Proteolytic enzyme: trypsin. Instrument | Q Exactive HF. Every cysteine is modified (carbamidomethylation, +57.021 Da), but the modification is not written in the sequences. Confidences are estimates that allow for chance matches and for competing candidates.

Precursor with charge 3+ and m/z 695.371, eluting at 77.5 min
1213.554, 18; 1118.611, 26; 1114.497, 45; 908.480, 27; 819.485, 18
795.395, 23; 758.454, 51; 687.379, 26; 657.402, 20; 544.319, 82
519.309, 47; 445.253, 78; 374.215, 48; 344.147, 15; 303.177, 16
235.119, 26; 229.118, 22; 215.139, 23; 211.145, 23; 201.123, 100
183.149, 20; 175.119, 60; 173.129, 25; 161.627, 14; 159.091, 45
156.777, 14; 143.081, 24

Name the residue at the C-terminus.
The residue is arginine (R).

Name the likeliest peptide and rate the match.
VEDTAPTRDEVLTLVAAAGR
Assignment confidence: firm, 99%

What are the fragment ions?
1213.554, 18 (b11); 1118.611, 26 (n/a); 1114.497, 45 (b10); 908.480, 27 (n/a); 819.485, 18 (n/a)
795.395, 23 (n/a); 758.454, 51 (y8); 687.379, 26 (n/a); 657.402, 20 (y7); 544.319, 82 (y6)
519.309, 47 (n/a); 445.253, 78 (y5); 374.215, 48 (y4); 344.147, 15 (b3); 303.177, 16 (y3)
235.119, 26 (n/a); 229.118, 22 (b2); 215.139, 23 (internal LT); 211.145, 23 (n/a); 201.123, 100 (a2)
183.149, 20 (n/a); 175.119, 60 (y1); 173.129, 25 (n/a); 161.627, 14 (n/a); 159.091, 45 (n/a)
156.777, 14 (n/a); 143.081, 24 (internal AA)

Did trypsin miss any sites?
The enzyme failed to cut after R8, giving a count of 1.

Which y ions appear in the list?
y1, y3, y4, y5, y6, y7 and y8.

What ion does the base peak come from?
mz=201.123; ion=a2; description=the first 2 residues (VE), charge 1+, minus CO